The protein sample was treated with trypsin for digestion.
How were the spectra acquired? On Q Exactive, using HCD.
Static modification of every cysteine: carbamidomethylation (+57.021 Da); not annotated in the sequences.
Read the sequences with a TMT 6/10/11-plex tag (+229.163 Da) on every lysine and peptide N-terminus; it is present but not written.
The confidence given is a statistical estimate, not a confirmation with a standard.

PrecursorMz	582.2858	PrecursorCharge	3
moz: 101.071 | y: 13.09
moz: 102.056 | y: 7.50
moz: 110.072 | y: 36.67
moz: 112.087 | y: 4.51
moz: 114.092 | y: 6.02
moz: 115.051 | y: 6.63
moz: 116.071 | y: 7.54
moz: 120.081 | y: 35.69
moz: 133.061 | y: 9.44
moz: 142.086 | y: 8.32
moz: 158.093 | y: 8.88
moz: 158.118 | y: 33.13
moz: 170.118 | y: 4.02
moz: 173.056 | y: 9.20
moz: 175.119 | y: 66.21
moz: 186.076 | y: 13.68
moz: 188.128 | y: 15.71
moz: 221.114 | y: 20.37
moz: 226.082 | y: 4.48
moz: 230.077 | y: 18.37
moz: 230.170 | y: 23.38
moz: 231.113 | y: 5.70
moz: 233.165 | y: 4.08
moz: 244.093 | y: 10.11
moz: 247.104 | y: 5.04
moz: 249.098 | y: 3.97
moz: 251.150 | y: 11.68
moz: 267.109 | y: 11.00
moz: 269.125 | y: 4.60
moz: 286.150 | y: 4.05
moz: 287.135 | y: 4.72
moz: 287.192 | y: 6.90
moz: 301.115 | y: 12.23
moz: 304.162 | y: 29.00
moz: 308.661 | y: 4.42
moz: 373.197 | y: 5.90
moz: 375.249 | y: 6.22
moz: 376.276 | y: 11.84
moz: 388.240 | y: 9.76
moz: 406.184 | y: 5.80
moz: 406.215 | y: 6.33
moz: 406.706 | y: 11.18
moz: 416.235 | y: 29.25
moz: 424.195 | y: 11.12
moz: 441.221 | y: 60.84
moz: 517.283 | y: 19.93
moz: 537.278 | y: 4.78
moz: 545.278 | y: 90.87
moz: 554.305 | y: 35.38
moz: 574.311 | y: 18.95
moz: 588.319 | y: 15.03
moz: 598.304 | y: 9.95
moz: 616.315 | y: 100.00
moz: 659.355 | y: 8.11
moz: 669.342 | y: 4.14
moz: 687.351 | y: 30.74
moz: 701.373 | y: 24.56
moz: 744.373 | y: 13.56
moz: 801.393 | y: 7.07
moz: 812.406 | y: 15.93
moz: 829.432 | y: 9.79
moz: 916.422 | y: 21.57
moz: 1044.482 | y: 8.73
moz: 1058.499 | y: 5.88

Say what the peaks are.
101.071: immonium Q
102.056: immonium E
110.072: immonium H
112.087: immonium R-NH3
115.051: int. GG
120.081: immonium F
158.093: y1-NH3+
173.056: int. GD
175.119: y1+
221.114: y3++
230.077: int. GGD
230.170: cleaved tag
244.093: int. DQ
249.098: int. HE-H2O
251.150: int. IH
267.109: int. HE
286.150: y2-H2O+
287.135: y2-NH3+
287.192: b1+
301.115: int. GDQ
304.162: y2+
388.240: a2+
406.215: y6-H2O++
406.706: y6-NH3++
416.235: b2+
424.195: y3-NH3+
441.221: y3+
517.283: a3+
537.278: y4-NH3+
545.278: b3+
554.305: y4+
588.319: a4+
598.304: b4-H2O+
616.315: b4+
659.355: a5+
669.342: b5-H2O+
687.351: b5+
701.373: y5+
744.373: b6+
801.393: b7+
812.406: y6-NH3+
829.432: y6+
916.422: b8+
1044.482: b9+
1058.499: y9+

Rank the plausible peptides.
GEEAAGGDQFIHER - 0.99

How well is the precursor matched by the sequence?
theoretical_mz=582.2866; error=-1.3 ppm.